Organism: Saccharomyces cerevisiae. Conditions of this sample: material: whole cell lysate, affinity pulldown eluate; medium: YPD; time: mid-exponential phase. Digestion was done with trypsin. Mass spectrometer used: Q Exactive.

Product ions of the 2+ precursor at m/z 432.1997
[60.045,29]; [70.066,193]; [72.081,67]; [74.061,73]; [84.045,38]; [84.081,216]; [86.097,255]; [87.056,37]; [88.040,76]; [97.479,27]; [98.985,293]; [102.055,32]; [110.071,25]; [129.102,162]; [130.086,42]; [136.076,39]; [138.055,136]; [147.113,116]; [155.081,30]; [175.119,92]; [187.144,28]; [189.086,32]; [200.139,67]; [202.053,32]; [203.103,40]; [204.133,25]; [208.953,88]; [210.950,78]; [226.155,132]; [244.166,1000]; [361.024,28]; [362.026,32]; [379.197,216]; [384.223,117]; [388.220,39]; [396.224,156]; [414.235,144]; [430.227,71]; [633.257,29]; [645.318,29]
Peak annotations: 147.113: y1 | 204.133: y2 | 430.227: y4 | 645.318: y6 | 129.102: y1-H2O | 130.086: y1-NH3 | 155.081: b2-CH4SO | 70.066: imm. P | 74.061: imm. T | 84.045: imm. E-H2O | 84.081: imm. K-NH3 | 87.056: imm. N | 102.055: imm. E
Peptide call: AM(ox)NTPEGK 90%
Formula: C34H58N10O14S
Calculated monoisotopic mass: 862.3855 Da
Error: -0.7 ppm
Backbone bonds with an ion: 4 of 7
Protein: Low-affinity glucose transporter HXT1 (HXT1, P32465)
Position in protein: 28-35
Precursor neutral mass: 862.385 Da
Residues the ladder does not order: A1-M2, N3-T4, P5-E6